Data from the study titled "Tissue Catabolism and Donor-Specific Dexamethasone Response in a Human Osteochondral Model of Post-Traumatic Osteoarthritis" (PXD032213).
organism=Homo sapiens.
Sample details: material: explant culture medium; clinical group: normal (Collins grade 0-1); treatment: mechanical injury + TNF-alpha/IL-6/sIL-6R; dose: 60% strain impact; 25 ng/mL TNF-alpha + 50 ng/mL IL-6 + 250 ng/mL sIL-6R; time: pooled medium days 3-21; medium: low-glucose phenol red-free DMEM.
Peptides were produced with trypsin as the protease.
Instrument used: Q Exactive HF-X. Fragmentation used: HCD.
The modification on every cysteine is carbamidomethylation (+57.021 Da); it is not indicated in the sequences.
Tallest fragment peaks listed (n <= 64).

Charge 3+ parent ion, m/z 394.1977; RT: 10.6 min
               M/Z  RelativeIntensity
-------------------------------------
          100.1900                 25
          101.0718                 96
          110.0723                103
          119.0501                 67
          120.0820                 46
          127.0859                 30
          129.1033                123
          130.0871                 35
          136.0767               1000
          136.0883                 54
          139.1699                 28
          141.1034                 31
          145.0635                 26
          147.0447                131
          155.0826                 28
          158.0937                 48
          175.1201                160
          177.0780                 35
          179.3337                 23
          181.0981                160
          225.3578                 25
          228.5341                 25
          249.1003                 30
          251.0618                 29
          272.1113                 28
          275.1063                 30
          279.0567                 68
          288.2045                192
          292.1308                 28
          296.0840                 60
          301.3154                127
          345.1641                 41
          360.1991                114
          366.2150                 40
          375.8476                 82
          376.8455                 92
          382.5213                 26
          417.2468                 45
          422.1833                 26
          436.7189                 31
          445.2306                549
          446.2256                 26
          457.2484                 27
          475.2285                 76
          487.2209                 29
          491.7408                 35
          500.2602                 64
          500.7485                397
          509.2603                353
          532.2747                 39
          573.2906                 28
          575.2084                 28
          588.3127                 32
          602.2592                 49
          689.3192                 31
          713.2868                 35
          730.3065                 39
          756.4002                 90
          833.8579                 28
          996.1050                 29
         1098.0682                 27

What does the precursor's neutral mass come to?
1179.571 Da, which is the difference m/z − 1.00728 multiplied by 3.

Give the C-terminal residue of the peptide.
It is arginine (R).

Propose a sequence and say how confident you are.
  YQSNRDELR, 0.99

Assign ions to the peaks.
136.0767,immonium Y
445.2306,y7++
500.7485,y8-NH3++
509.2603,y8++
288.2045,y2
175.1201,y1
101.0718,immonium Q
500.2602,y8-H2O++
158.0937,y1-NH3
417.2468,y3
532.2747,y4
436.7189,y7-NH3++
275.1063,b2-NH3
292.1308,b2

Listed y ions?
y1, y2, y3, y4, y7 and y8.

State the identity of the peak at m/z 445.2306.
Identity of m/z 445.2306: y7++ - the last 7 residues (SNRDELR), charge 2+.